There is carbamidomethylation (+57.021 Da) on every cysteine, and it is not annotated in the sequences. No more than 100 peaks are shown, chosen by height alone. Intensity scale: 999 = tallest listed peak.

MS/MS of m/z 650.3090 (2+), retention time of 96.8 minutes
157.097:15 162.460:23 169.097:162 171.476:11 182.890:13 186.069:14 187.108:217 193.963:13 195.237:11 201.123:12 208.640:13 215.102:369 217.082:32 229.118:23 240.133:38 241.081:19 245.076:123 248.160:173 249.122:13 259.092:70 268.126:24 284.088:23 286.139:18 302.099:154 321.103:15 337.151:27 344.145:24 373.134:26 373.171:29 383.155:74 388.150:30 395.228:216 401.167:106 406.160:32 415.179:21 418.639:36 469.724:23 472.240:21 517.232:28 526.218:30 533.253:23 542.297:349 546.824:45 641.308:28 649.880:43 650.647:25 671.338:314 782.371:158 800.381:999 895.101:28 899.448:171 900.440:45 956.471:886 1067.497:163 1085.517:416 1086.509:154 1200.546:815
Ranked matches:
1) VDEGVEEFFTK (confidence 0.99)
PTMs: none
Cleavages seen: 9 of 10
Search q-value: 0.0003
Measured neutral mass: 1298.603 Da
Residues whose order the peaks leave open: T10-K11
Matched peaks:
ion	m/z
int. GV	157.097
a2+	187.108
int. VE-CO	201.123
b2+	215.102
int. DE-CO	217.082
int. VE	229.118
int. EE-H2O	241.081
int. DE	245.076
y2+	248.160
int. FT	249.122
int. EE	259.092
int. EGV-H2O	268.126
int. DEG-H2O	284.088
int. EGV	286.139
int. DEG	302.099
b3+	344.145
a4+	373.171
b4-H2O+	383.155
int. EEF-H2O	388.150
y3+	395.228
b4+	401.167
int. EEF	406.160
int. EGVE	415.179
y4+	542.297
parent-H2O++	641.308
y5+	671.338
y6-H2O+	782.371
y6+	800.381
y7+	899.448
y8+	956.471
y9-H2O+	1067.497
y9+	1085.517
y10+	1200.546

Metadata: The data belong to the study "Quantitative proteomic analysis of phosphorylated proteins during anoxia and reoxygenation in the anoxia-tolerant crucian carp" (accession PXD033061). In terms of species, the sample is from Carassius carassius. Sample conditions: material: brain; extract: phosphopeptides (TiO2 enrichment). Protease used: trypsin. Instrument for these spectra: Q Exactive.